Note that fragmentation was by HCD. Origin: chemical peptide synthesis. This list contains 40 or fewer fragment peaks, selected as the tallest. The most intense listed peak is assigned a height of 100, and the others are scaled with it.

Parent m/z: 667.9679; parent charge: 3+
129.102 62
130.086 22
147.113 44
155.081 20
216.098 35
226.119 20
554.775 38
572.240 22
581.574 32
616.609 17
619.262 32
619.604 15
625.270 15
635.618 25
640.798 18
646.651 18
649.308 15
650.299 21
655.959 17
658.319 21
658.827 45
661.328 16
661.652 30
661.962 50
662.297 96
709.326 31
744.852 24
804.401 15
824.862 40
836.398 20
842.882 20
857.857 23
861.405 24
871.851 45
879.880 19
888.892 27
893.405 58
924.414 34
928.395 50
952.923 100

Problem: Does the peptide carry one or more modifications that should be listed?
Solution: Yes. Modification entry: carbamidomethylation on C5, carbamidomethylation on C10, carbamidomethylation on C11 and carbamidomethylation on C14.

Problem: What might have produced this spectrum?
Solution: PGAQC[Carbamidomethyl]AHGDC[Carbamidomethyl]C[Carbamidomethyl]VRC[Carbamidomethyl]LLK (0.99)

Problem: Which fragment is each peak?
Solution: 147.113 -> y1 | 554.775 -> y8++ | 640.798 -> y10++ | 709.326 -> y11++ | 744.852 -> y12++ | 824.862 -> y13++ | 888.892 -> y14++ | 924.414 -> y15++ | 616.609 -> y15+++ | 952.923 -> y16++ | 635.618 -> y16+++ | 155.081 -> b2 | 226.119 -> b3 | 871.851 -> b15++ | 928.395 -> b16++ | 129.102 -> y1-H2O | 130.086 -> y1-NH3 | 879.880 -> y14-H2O++ | 661.962 -> precursor-H2O+++ | 662.297 -> precursor-NH3+++